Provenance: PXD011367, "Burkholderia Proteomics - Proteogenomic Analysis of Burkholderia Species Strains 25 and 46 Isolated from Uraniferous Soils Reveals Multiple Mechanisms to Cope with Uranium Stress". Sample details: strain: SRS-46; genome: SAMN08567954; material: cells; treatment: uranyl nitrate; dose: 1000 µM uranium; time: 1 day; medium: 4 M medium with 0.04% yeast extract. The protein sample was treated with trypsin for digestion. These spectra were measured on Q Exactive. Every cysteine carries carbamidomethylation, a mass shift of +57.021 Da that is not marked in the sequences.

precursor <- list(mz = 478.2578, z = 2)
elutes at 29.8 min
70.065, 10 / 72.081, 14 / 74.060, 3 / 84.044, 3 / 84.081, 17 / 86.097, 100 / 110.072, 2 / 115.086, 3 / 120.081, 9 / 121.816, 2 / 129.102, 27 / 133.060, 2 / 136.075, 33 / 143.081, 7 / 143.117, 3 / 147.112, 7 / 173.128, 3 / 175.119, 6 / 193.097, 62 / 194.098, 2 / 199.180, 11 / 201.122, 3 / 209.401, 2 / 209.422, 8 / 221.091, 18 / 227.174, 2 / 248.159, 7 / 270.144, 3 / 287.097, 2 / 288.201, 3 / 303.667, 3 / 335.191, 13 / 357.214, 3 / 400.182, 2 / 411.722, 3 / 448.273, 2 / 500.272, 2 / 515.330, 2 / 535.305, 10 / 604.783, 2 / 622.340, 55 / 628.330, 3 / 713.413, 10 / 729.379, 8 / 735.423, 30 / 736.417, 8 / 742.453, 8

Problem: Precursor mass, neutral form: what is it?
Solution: It is 954.501 Da, since (m/z − 1.00728) × 2 gives that value.

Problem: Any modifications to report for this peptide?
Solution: No reportable modification.

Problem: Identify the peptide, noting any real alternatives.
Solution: GYISSLSTK (prob. 0.99)

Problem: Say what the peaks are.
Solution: imm. T 74.060, imm. K-NH3 84.081, imm. L/I 86.097, y1-H2O 129.102, imm. Y 136.075, y1 147.112, internal IS-CO 173.128, a2 193.097, a2 isotope 194.098, internal IS 201.122, b2 221.091, y2 248.159, y3 335.191, y4 448.273, y5 535.305, y6 622.340, y7 735.423